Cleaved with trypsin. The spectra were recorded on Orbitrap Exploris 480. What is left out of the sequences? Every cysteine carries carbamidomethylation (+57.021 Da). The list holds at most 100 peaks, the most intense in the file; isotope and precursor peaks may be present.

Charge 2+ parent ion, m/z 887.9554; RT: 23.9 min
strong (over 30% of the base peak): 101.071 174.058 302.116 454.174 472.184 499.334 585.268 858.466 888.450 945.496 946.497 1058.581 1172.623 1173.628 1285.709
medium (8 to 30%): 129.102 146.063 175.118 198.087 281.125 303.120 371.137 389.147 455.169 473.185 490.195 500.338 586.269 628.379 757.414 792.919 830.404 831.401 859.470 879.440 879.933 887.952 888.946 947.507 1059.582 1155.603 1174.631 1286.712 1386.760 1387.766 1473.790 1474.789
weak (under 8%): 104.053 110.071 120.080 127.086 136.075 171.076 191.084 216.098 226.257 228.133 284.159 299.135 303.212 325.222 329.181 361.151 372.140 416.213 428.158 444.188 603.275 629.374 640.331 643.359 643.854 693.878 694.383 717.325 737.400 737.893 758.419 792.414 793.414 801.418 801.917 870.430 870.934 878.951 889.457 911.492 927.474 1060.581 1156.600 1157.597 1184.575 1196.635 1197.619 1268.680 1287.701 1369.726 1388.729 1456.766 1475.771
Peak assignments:
| m/z | ion |
|---|---|
| 175.118 | y1 |
| 303.212 | y2 |
| 499.334 | y4 |
| 628.379 | y5 |
| 757.414 | y6 |
| 858.466 | y7 |
| 945.496 | y8 |
| 1058.581 | y9 |
| 1172.623 | y10 |
| 1285.709 | y11 |
| 643.359 | y11^2 |
| 1386.760 | y12 |
| 693.878 | y12^2 |
| 1473.790 | y13 |
| 737.400 | y13^2 |
| 174.058 | b1 |
| 302.116 | b2 |
| 389.147 | b3 |
| 490.195 | b4 |
| 603.275 | b5 |
| 717.325 | b6 |
| 830.404 | b7 |
| 1155.603 | y10-NH3 |
| 1268.680 | y11-NH3 |
| 1369.726 | y12-NH3 |
| 1456.766 | y13-NH3 |
| 792.414 | y14-H2O^2 |
| 792.919 | y14-NH3^2 |
| 371.137 | b3-H2O |
| 472.184 | b4-H2O |
| 585.268 | b5-H2O |
| 146.063 | a1 |
| 361.151 | a3 |
| 878.951 | parent-H2O^2 |
| 879.440 | parent-NH3^2 |
| 887.952 | parent^2 |
| 198.087 | internal QS-H2O |
| 216.098 | internal QS |
| 228.133 | internal LN |
| 325.222 | internal PVK |
| 329.181 | internal TLN |
| 416.213 | internal STLN |
| 101.071 | imm(Q) |
| 104.053 | imm(M) |
| 303.120 | b2 iso1 |
| 372.140 | b3-H2O iso1 |
| 473.185 | b4-H2O iso1 |
| 500.338 | y4 iso1 |
| 586.269 | b5-H2O iso1 |
| 694.383 | y12^2 iso1 |
| 758.419 | y6 iso1 |
| 793.414 | y14-NH3^2 iso1 |
| 831.401 | b7 iso1 |
| 859.470 | y7 iso1 |
| 888.450 | parent^2 iso1 |
| 888.946 | parent^2 iso2 |
| 946.497 | y8 iso1 |
| 947.507 | y8 iso2 |
| 1059.582 | y9 iso1 |
| 1060.581 | y9 iso2 |
| 1156.600 | y10-NH3 iso1 |
| 1157.597 | y10-NH3 iso2 |
| 1173.628 | y10 iso1 |
| 1174.631 | y10 iso2 |
| 1286.712 | y11 iso1 |
| 1387.766 | y12 iso1 |
| 1474.789 | y13 iso1 |
Candidate peptides:
* (+42.01)-MQSTLNLSTEEPVKR (prob. 99%)
Elemental formula: C74H127N21O27S
Explained intensity: 85%
Cleavages seen: 13 of 14
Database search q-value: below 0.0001
Observed mass: 1773.896 Da
Order not shown by the fragments: P12-V13